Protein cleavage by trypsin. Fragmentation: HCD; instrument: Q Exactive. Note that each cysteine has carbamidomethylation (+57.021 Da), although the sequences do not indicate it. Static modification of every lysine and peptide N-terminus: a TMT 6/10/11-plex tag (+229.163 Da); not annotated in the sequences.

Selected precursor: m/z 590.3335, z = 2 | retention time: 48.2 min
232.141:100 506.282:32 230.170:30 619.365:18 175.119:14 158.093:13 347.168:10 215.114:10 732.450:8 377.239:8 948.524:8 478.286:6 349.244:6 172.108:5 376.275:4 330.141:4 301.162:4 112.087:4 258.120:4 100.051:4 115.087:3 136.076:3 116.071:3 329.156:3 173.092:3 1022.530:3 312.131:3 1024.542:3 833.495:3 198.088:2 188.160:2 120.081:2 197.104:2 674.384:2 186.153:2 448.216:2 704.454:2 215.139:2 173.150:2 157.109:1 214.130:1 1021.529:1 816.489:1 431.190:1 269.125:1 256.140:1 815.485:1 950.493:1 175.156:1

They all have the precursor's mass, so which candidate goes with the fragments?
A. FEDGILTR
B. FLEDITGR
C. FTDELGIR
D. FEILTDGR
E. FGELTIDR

It is D, FEILTDGR.

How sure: 0.99
Labelled peaks:
| m/z | ion |
|---|---|
| 112.087 | immonium R-NH3 |
| 120.081 | immonium F |
| 157.109 | y1-H2O |
| 158.093 | y1-NH3 |
| 175.119 | y1 |
| 214.130 | y2-H2O |
| 215.114 | y2-NH3 |
| 215.139 | internal LT |
| 230.170 | tag ion |
| 232.141 | y2 |
| 329.156 | y3-H2O |
| 330.141 | y3-NH3 |
| 347.168 | y3 |
| 349.244 | a1 |
| 377.239 | b1 |
| 431.190 | y4-NH3 |
| 448.216 | y4 |
| 478.286 | a2 |
| 506.282 | b2 |
| 619.365 | b3 |
| 674.384 | y6 |
| 704.454 | a4 |
| 732.450 | b4 |
| 815.485 | b5-H2O |
| 833.495 | b5 |
| 948.524 | b6 |